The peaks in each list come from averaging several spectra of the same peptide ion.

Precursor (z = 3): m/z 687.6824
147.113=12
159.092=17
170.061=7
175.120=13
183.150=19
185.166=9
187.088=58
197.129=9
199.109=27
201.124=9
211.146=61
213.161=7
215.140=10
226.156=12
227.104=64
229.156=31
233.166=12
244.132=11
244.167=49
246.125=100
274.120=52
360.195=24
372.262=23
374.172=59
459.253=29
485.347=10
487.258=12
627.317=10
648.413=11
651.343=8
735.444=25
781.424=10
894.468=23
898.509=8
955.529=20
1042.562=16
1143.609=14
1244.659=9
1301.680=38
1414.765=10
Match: SWPEFIGTTSGYSYIKPK
ID confidence: 99%
Explained intensity: 66%
Protein's organism: Escherichia coli
Order taken from the database: S1-W2, P3-E4
What each peak is:
246.125 a2
227.104 int PE
374.172 int PEF
274.120 b2
244.167 y2
1301.680 y12
199.109 int PE-CO
735.444 y6
372.262 y3
894.468 y16++
955.529 y8
159.092 imm(W)
1042.562 y9
1143.609 y10
226.156 y2-H2O
487.258 int PEFI
147.113 y1
648.413 y5
485.347 y4
1414.765 y13
781.424 y14++
1244.659 y11
651.343 y12++
898.509 y7

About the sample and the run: Source organism: Escherichia coli. Fragmentation mode: HCD.